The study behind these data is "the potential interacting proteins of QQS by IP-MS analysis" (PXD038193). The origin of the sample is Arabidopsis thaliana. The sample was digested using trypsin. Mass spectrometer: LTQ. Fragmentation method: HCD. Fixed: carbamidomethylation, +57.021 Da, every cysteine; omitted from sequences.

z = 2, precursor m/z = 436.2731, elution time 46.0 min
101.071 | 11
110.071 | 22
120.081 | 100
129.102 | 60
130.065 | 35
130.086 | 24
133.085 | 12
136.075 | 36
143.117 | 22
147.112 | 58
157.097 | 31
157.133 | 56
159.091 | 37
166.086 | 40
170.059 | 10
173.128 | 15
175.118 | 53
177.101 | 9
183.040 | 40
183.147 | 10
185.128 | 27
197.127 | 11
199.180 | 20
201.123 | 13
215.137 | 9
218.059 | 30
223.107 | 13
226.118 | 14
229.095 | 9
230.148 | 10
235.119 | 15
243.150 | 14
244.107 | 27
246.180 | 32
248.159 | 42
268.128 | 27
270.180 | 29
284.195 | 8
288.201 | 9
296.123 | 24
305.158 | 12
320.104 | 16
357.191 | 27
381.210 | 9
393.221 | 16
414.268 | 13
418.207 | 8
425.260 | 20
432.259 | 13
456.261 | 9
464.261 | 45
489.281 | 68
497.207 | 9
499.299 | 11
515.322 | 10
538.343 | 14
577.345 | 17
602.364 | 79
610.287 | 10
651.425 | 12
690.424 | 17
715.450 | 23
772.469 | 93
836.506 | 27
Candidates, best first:
1) VGILGWVK (0.99)
Modified residues: none
Calculated monoisotopic mass: 870.5327 Da
Cleavages seen: 7 of 7
Taxon: Arabidopsis thaliana
Measured neutral mass: 870.532 Da
Residues the ladder does not order: none
Annotated peaks: a2 = 129.102; y1-NH3 = 130.086; y1 = 147.112; b2 = 157.097; imm(W) = 159.091; y2 = 246.180; b3 = 270.180; internal GIL = 284.195; internal LGW = 357.191; y3 = 432.259; internal LGWV = 456.261; y4 = 489.281; y5 = 602.364; y6 = 715.450; y7 = 772.469